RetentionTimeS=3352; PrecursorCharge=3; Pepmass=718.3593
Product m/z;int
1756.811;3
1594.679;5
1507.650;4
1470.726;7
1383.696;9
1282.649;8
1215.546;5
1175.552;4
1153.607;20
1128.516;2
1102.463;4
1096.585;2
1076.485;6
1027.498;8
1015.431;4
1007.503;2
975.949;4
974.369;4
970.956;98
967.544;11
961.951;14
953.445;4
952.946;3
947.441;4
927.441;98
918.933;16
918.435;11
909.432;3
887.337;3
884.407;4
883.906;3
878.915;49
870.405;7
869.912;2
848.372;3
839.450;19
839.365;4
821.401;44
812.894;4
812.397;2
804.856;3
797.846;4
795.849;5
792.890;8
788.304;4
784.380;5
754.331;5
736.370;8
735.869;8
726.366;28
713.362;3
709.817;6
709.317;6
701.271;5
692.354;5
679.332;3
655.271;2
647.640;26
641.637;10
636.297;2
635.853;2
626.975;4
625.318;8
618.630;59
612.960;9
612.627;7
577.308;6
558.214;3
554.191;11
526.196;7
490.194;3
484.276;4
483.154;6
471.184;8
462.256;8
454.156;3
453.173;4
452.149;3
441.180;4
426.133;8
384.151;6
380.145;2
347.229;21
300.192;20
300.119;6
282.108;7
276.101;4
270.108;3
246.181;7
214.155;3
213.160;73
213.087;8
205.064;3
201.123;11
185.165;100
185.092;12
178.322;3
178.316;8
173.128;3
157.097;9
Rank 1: VLSPDGNSTEGEKITYDTVK - 0.99
PTMs: none
Calculated monoisotopic mass: 2152.0536 Da
Precursor mass error: +1.2 ppm
Bonds covered: 18 of 19
Precursor neutral mass: 2152.056 Da
Order taken from the database: V19-K20
Ions assigned:
185.165 → a2
970.956 → y18^2
927.441 → y17^2
213.160 → b2
618.630 → y17^3
878.915 → y16^2
821.401 → y15^2
726.366 → y6
647.640 → y18^3
347.229 → y3
300.192 → b3
1153.607 → y10
839.450 → y7
918.933 → y17-NH3^2
961.951 → y18-H2O^2
185.092 → int. SP
967.544 → y8
918.435 → y17-H2O^2
201.123 → int. LS
157.097 → int. SP-CO
1383.696 → y12
462.256 → y4
736.370 → y13^2 isotope
735.869 → y13^2
1282.649 → y11
213.087 → int. PD
625.318 → y5
1027.498 → y19^2
471.184 → int. PDGNS
792.890 → y14^2
1470.726 → y13
870.405 → y16-NH3^2
246.181 → y2
282.108 → int. SPD-H2O
384.151 → int. PDGN
300.119 → int. SPD
577.308 → y10^2
784.380 → y14-NH3^2
692.354 → y12^2
812.894 → y15-NH3^2
484.276 → y8^2
270.108 → int. PDG
173.128 → int. LS-CO
1756.811 → y16
1096.585 → y9
380.145 → int. TYD
869.912 → y16-H2O^2
812.397 → y15-H2O^2

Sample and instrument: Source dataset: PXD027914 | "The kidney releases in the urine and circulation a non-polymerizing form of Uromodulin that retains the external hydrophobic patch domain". Conditions of this sample: organism: Homo sapiens; method: Orbitrap Fusion Lumos, trypsin digest, EThcD. Enzymatic digestion was performed using trypsin. The spectra were recorded with HCD fragmentation.